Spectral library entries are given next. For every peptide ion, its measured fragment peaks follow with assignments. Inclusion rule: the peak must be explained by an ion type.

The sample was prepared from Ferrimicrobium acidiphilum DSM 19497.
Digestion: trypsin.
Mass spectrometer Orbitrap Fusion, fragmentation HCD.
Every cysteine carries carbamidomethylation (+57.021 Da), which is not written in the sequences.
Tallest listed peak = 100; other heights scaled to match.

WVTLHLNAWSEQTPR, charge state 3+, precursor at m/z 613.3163
159.092 57 W immonium
258.161 45 a2
272.172 14 y2
286.156 15 b2
352.199 8 TLH internal
373.222 11 y3
459.749 10 b8-NH3^2+
465.283 12 TLHL internal
468.255 7 b8^2+
501.279 34 y4
607.640 19 p-NH3^3+
630.321 31 y5
637.352 12 b5
669.832 32 y11^2+
717.356 100 y6
768.388 12 y13-NH3^2+
776.901 54 y13^2+
826.435 27 y14^2+
826.935 46 y14^2+ isotope
903.436 33 y7
918.494 17 b8-NH3
935.510 38 b8
974.470 16 y8
1088.507 34 y9
1201.599 22 y10
Estimated probability: 0.99

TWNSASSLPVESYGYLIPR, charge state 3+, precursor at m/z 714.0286
169.133 11 PV-CO internal
197.128 11 PV internal
260.141 16 a2
272.172 51 y2
288.136 17 b2
326.172 21 PVE internal
385.257 25 y3
489.208 8 b4
498.339 21 y4
647.346 17 y11^2+
647.847 25 y11^2+ isotope
661.408 23 y5
716.306 15 b7-H2O
718.427 100 y6
829.385 29 b8-H2O
830.377 19 b8-NH3
847.397 28 b8
881.487 36 y7
968.523 59 y8
1097.569 53 y9
1196.628 12 y10
1197.630 14 y10 isotope
1293.686 39 y11
Estimated probability: 0.99